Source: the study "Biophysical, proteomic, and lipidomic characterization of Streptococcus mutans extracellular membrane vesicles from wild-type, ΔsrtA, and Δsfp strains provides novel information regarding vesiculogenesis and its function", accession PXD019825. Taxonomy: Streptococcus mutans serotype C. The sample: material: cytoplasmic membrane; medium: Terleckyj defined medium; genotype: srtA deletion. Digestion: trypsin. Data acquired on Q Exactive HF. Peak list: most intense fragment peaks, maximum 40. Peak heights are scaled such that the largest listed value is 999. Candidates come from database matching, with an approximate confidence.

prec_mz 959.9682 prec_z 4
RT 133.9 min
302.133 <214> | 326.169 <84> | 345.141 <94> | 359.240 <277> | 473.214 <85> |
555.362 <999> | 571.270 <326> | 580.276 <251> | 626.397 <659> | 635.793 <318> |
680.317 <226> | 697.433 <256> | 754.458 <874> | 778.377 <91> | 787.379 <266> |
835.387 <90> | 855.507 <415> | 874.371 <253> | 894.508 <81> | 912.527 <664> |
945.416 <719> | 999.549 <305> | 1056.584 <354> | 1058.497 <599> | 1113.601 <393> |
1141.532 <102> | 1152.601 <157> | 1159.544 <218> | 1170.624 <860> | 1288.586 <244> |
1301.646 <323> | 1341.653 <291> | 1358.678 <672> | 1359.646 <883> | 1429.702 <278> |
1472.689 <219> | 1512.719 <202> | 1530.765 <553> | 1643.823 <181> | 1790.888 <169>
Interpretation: KAAEESEEALTEALTGADMVFITAGMGGGSGTGAAPVIAR 99%
Elemental formula: C162H266N44O59S2
Error: -4.5 ppm
Intensity explained: 97%
Bond coverage: 25 of 39
Protein match: Cell division protein FtsZ (ftsZ, A0AAX1K0U4)
Residues: 81-120
Precursor neutral mass: 3835.844 Da
Order not fixed by the main ion series: K1-E8, G16-V20, P36-V37, I38-R40
Fragment assignments: 302.133 internal TEA; 345.141 internal TGAD; 359.240 y3; 473.214 b9²⁺; 555.362 y5; 571.270 b11-H2O²⁺; 580.276 b11²⁺; 626.397 y6; 635.793 b12-H2O²⁺; 680.317 b13²⁺; 697.433 y7; 754.458 y8; 778.377 b15-H2O²⁺; 787.379 b15²⁺; 855.507 y9; 874.371 b8; 894.508 y10-H2O; 912.527 y10; 945.416 b9; 999.549 y11; 1056.584 y12; 1058.497 b10; 1113.601 y13; 1141.532 b11-H2O; 1152.601 y14-H2O; 1159.544 b11; 1170.624 y14; 1288.586 b12; 1301.646 y15; 1341.653 y16-NH3; 1358.678 y16; 1359.646 b13; 1429.702 y17; 1472.689 b14; 1530.765 y18; 1643.823 y19; 1790.888 y20